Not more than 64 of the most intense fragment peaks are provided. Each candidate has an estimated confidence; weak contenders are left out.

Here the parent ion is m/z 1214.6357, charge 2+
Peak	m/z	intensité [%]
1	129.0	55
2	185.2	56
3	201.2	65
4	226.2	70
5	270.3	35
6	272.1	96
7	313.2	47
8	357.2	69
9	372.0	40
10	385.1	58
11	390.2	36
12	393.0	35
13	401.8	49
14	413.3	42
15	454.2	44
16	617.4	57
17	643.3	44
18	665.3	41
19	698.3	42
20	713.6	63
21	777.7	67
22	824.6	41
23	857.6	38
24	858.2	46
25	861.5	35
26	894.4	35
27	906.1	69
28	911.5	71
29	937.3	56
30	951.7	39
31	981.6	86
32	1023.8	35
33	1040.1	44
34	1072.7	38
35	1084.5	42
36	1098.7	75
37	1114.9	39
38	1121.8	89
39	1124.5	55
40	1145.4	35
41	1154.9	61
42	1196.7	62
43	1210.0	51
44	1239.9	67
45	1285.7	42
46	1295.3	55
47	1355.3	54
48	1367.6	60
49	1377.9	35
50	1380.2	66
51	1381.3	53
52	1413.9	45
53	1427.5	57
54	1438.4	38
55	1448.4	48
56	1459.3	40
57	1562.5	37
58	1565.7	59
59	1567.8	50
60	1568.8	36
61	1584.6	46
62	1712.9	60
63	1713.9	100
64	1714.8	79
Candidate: SLAITTEPQLSNTVIENPEMLK 0.90
Chemical formula: C105H178N26O37S; Intensity explained: 11%; Bonds covered: 5 of 21; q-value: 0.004; Observed mass: 2427.257 Da; Order not shown by the fragments: S1-L2, I4-E7, P8-T13, V14-N17, P18-K22
Fragment ions:
ion	m/z
b2	201.2
b3	272.1
y5	617.4
y9	1072.7
y20^2+	1114.9
y15	1712.9

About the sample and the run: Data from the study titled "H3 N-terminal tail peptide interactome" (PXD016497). The sample material stems from Xenopus laevis. Sample details: material: egg extract; extract: biotinylated H3.3 N-terminal tail peptide pull-down, streptavidin beads. Protein digestion was performed with trypsin. The spectra come from Orbitrap Fusion, and fragmentation was by HCD. Fragment masses are of low resolution, good to about 0.5 m/z.